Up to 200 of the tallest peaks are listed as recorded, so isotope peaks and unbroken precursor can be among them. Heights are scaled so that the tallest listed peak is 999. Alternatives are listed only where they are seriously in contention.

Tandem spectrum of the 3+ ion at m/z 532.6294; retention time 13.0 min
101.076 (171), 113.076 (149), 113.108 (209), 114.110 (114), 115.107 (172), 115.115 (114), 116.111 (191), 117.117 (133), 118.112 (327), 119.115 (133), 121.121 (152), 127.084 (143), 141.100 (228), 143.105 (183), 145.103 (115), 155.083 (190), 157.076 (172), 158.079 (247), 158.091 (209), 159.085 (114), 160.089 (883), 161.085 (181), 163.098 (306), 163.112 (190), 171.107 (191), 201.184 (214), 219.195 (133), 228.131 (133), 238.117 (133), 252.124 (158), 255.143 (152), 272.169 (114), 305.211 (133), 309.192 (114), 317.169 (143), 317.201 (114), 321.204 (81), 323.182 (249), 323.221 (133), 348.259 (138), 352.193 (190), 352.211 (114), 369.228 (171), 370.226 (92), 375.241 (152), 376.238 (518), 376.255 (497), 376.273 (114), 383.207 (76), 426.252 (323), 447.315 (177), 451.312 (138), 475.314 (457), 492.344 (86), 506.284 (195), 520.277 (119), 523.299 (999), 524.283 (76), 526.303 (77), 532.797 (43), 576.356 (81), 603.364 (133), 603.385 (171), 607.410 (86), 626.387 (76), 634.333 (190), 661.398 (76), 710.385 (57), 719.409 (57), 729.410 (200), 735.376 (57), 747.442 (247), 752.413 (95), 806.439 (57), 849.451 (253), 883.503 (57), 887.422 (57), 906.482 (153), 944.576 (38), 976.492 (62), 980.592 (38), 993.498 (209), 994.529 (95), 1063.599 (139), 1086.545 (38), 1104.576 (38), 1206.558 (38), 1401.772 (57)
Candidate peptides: {"[iTRAQ8plex]-AVQSGPTQPGPPR": "99%"}
PTMs: an iTRAQ 8-plex tag on the N-terminus
Monoisotopic mass: 1594.8734 Da
Error: -4.4 ppm
Share of listed intensity explained: 46%
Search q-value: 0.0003
From protein: PHD finger protein 23 (Phf23, Q8BSN5)
Residues: 101-113
Organism: Mus musculus
Observed mass: 1594.866 Da
Residues whose order the peaks leave open: T7-Q8, P12-R13
Fragment annotation:
mz,ion
113.108,reporter
114.110,reporter
115.107,reporter
115.115,reporter
116.111,reporter
117.117,reporter
118.112,reporter
119.115,reporter
121.121,reporter
158.091,y1-NH3
255.143,y2-NH3
272.169,y2
348.259,a1
352.193,y3-NH3
369.228,y3
376.255,b1
426.252,y4
447.315,a2
475.314,b2
506.284,y5-NH3
523.299,y5
603.385,b3
634.333,y6-NH3
729.410,b5-H2O
735.376,y7-NH3
747.442,b5
752.413,y7
849.451,y8
906.482,y9
976.492,y10-NH3
993.498,y10

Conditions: Sample from Mus musculus. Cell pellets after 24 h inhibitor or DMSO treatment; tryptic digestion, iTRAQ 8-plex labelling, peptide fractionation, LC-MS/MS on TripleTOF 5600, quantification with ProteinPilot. Conditions of this sample: material: cultured fibroblast cells; time: 24 h treatment; medium: DMEM with 10% fetal bovine serum; mixed in run: normal NIH-3T3 and Ras-transformed NIH-3T3 cells treated with vehicle (DMSO), geldanamycin, PU-H71 or pochoxime A. Protein digestion was performed with trypsin. Mass spectrometer used: TripleTOF 5600.